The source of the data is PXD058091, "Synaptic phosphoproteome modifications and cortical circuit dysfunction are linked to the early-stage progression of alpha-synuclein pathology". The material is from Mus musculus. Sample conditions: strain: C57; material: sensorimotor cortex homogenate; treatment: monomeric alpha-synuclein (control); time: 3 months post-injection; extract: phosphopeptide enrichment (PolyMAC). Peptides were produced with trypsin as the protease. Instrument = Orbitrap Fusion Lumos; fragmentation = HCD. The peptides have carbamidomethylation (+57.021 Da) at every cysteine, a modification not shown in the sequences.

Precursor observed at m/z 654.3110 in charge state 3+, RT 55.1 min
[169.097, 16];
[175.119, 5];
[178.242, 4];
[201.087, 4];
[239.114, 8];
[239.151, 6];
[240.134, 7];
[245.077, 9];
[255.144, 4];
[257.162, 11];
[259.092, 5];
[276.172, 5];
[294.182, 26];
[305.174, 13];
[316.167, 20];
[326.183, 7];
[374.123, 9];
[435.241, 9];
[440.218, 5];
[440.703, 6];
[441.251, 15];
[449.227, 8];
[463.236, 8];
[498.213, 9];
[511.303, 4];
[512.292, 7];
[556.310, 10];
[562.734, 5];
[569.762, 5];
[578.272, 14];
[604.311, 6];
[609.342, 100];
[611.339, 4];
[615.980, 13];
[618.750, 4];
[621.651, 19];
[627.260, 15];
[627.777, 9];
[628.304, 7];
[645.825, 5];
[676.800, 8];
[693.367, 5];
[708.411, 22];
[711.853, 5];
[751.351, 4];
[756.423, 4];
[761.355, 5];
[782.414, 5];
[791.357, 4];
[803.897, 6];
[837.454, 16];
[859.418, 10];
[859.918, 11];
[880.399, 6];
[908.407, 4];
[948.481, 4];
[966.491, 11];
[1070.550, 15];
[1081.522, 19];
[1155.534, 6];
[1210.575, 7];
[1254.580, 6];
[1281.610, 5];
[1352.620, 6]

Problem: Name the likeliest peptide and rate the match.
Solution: KQS[+79.9663]GKAAEDEEVPAFFK (prob. 99%)

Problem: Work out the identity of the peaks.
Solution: internal PA 169.097, internal AE 201.087, b2-18 239.151, b2-17 240.134, internal ED 245.077, b2 257.162, internal EE 259.092, y2-18 276.172, y2 294.182, y5(2+) 305.174, internal PAF 316.167, b3-98 326.183, internal EDE 374.123, b8(2+) 440.703, y3 441.251, b9-98(2+) 449.227, internal PAFF 463.236, b9(2+) 498.213, b5-98 511.303, y4 512.292, b10(2+) 562.734, b11-98(2+) 578.272, y5 609.342, b11-17(2+) 618.750, precursor-98(3+) 621.651, b11(2+) 627.260, b12(2+) 676.800, y6 708.411, b14-98(2+) 711.853, b7 751.351, b8-98 782.414, y15-98(2+) 803.897, y7 837.454, b8 880.399, y16-17(2+) 908.407, y8-18 948.481, y8 966.491, y9 1081.522, b11-98 1155.534, y10 1210.575, b12-98 1254.580, y11 1281.610, y12 1352.620

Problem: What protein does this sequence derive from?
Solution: Dihydropyrimidinase-related protein 2 (Dpysl2, A0AAQ4VMY7), residues 5 to 21.

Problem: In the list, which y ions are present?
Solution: y2, y3, y4, y5, y6, y7, y8, y9, y10, y11 and y12.